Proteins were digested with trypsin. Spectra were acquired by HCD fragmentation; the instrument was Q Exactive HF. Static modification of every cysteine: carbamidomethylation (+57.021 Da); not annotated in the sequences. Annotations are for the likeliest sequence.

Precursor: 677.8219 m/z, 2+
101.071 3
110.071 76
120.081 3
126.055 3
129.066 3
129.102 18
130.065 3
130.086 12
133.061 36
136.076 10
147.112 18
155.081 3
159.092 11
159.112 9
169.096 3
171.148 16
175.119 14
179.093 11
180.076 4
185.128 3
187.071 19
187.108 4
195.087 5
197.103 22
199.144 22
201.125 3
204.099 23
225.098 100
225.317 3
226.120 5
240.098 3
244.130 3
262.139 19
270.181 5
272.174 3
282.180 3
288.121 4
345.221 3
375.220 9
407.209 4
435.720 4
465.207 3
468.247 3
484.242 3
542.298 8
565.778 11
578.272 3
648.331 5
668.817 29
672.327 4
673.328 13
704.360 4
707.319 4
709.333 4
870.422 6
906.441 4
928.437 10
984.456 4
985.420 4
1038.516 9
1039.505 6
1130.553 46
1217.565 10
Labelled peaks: 147.11 (y1 +K) | 262.14 (y2 +D) | 375.22 (y3 +L) | 648.33 (y5 +SW) | 1130.55 (y9) | 565.78 (y9(2+)) | 1217.57 (y10 +S) | 225.10 (b2 +HS) | 707.32 (b6) | 129.10 (y1-18) | 130.09 (y1-17) | 244.13 (y2-18) | 197.10 (a2) | 668.82 (parent-18(2+)) | 226.12 (internal PQ) | 101.07 (imm Q) | 110.07 (imm H) | 159.09 (imm W)
Top candidate: HSPQEQSWLDK (firm, 99%)
Modifications: none
Molecular formula: C59H87N17O20
Calculated mass: 1353.6313 Da
Mass error: -1.5 ppm
Intensity explained: 56%
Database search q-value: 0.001
Residues the ladder does not order: P3-Q6, S7-W8